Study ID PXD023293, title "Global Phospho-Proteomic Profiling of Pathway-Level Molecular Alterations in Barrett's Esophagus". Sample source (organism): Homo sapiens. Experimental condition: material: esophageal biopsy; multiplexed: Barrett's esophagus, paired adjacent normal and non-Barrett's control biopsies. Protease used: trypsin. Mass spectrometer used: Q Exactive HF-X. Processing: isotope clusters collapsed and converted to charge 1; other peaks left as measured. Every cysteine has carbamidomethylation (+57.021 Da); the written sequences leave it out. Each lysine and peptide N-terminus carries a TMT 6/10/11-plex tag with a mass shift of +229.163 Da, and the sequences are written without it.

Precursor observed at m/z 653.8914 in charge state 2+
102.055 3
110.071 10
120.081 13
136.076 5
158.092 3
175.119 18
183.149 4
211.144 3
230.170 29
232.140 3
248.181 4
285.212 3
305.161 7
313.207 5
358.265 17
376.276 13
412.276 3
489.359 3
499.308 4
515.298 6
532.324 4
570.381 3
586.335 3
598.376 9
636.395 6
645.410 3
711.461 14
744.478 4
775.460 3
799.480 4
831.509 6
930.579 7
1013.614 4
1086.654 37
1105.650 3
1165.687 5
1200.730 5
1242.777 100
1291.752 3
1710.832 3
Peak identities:
  175.119 y1
  532.324 y4
  645.410 y5
  744.478 y6
  831.509 y7
  930.579 y8
  775.460 b5
  158.092 y1-17
  305.161 y2-17
  515.298 y4-17
  412.276 b2-64
  499.308 b3-64
  598.376 b4-64
  711.461 b5-64
  120.081 immonium F
  230.170 cleaved tag
Best hit: M(+15.99)VSVLPIFR, 0.99
Modifications: oxidation on M1 | Molecular formula: C58[13C]4H104N13[15N]O14S | Theoretical neutral mass: 1305.7682 Da | Precursor error: +0.1 ppm | Backbone bonds with an ion: 6 of 8 | Source protein: NHL repeat-containing protein 2 (NHLRC2, Q8NBF2) | Residues: 565-573 | Species: Homo sapiens | Observed mass: 1305.768 Da | Order taken from the database: P6-F8